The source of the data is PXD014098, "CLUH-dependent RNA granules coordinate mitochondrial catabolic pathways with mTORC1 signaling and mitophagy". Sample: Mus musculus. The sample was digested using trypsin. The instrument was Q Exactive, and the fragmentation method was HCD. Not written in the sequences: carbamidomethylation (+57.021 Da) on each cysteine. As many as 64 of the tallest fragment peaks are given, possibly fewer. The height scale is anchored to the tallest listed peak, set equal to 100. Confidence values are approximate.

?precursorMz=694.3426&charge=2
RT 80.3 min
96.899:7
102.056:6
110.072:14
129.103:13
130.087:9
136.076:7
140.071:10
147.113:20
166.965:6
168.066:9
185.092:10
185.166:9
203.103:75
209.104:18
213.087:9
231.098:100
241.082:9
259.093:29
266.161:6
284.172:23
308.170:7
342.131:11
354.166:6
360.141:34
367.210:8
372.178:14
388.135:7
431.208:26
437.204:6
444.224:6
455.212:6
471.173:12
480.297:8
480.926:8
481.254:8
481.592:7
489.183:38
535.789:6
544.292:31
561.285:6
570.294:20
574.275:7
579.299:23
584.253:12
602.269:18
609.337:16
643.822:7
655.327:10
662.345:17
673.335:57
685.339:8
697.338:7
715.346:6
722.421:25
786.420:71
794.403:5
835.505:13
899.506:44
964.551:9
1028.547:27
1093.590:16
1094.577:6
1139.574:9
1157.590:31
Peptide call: TEEELLEIM[Oxidation]HK
Match confidence: very high, 99%
Alternatives: none found
PTMs: oxidation on M9; Elemental formula: C59H98N14O22S; Monoisotopic mass: 1386.6701 Da; Error: +0.4 ppm; Bond coverage: 10 of 10; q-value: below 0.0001; Taxon: Mus musculus; Residues the ladder does not order: none
Peaks accounted for:
102.056: immonium E
110.072: immonium H
129.103: y1-H2O
130.087: y1-NH3
147.113: y1
203.103: a2
213.087: b2-H2O
231.098: b2
241.082: int EE-H2O
259.093: int EE
266.161: y2-H2O
284.172: y2
342.131: b3-H2O
354.166: int EEL-H2O
360.141: b3
367.210: y3-CH4SO
372.178: int EEL
388.135: int EEE
431.208: y3
471.173: b4-H2O
480.297: y4-CH4SO
489.183: b4
544.292: y4
570.294: y9-H2O++
574.275: a5
579.299: y9++
584.253: b5-H2O
602.269: b5
609.337: y5-CH4SO
643.822: y10++
655.327: y5-H2O
662.345: precursor-CH4SO++
673.335: y5
685.339: precursor-H2O++
697.338: b6-H2O
715.346: b6
722.421: y6-CH4SO
786.420: y6
835.505: y7-CH4SO
899.506: y7
964.551: y8-CH4SO
1028.547: y8
1093.590: y9-CH4SO
1139.574: y9-H2O
1157.590: y9